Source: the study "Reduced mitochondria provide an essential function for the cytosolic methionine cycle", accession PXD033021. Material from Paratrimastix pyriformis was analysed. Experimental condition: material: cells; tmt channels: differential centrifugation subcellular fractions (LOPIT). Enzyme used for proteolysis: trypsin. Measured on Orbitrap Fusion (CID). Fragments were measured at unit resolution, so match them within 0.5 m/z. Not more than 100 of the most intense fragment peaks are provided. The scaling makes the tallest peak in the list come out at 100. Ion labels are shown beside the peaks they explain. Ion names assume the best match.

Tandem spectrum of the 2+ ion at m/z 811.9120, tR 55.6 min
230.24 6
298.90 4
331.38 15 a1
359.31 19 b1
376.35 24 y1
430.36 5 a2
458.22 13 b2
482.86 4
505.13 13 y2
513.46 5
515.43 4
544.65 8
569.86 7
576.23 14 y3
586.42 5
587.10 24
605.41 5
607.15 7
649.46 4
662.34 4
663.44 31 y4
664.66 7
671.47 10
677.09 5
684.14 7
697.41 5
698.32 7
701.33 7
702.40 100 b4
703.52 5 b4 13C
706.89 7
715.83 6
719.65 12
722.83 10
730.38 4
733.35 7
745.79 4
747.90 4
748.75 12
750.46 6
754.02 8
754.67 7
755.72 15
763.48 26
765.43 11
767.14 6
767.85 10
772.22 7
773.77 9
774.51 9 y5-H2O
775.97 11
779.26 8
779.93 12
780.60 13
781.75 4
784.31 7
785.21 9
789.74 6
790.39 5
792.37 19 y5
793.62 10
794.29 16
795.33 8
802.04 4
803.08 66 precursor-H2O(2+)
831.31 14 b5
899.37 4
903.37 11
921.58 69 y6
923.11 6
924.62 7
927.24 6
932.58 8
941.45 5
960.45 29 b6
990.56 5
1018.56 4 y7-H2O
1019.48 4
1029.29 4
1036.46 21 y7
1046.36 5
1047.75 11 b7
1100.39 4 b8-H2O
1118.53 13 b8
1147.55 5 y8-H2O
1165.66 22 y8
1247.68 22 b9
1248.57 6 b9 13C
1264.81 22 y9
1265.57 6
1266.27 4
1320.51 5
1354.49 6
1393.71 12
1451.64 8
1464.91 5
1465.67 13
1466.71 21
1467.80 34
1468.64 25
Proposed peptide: (tmt)-EVEDEESAEK(tmt)
Chance of being right: 99%
Close rivals: nothing close
Theoretical neutral mass: 1621.8089 Da
Explained intensity: 48%
Neutral mass: 1621.809 Da